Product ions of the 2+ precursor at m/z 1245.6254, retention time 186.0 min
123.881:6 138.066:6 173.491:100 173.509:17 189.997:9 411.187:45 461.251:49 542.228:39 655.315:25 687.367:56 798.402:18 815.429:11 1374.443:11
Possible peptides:
1. (-17.03)-QEGLMISASLLSEGYLQPAGDLSK [uncertain, 60%]
Interpreted peaks:
m/z 687.367: y7
m/z 411.187: b4
m/z 542.228: b5
m/z 655.315: b6
m/z 798.402: y8-NH3
m/z 815.429: y8

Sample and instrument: Sample: Mus musculus. The proteins underwent trypsin digestion. Instrument: Orbitrap Fusion Lumos (fragmentation by HCD).